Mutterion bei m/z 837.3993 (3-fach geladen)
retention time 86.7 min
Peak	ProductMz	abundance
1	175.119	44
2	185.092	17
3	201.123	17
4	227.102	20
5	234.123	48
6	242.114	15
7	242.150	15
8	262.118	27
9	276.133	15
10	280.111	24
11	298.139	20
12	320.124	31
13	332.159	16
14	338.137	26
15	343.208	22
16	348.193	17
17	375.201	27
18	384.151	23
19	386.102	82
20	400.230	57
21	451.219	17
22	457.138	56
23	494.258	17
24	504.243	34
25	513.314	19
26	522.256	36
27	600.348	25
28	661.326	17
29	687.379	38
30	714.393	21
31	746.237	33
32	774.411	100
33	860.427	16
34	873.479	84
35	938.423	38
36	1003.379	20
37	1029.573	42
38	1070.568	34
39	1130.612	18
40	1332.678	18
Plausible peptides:
  SSYLALPGGGDC[+57.0215]SDTGVVSSSLGPAR (prob. 99%)
PTMs: carbamidomethylation on C12
Explained intensity: 58%
Neutral mass: 2509.176 Da
Order taken from the database: S1-Y3, P7-C12, S13-D14, G16-V17, P24-A25
Labelled peaks:
- 175.12: y1+
- 201.12: SL internal
- 320.12: b3-H2O+
- 338.14: b3+
- 343.21: y3+
- 348.19: YLA internal
- 384.15: PGGGD internal
- 400.23: y4+
- 451.22: b4+
- 494.26: a5+
- 504.24: b5-H2O+
- 513.31: y5+
- 522.26: b5+
- 600.35: y6+
- 687.38: y7+
- 774.41: y8+
- 873.48: y9+
- 938.42: y20++
- 1029.57: y11+
- 1130.61: y12+
- 1332.68: y14+
Apparently also in the isolation window: NFINNPLAQADWAAK [z=2] - b2+ 262.12, b3+ 375.20, y6+ 661.33, y8+ 860.43, y10+ 1070.57

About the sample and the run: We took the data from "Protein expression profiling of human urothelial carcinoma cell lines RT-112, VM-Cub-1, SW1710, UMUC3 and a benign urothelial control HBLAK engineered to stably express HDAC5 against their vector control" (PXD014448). Species: Homo sapiens. Sample details: strain: VM-CUB-1; material: cultured cells; genotype: empty vector control; health: urothelial carcinoma; medium: DMEM GlutaMAX with 10% fetal calf serum. Protease: trypsin. Fragmentation was carried out by HCD, with Q Exactive as the instrument.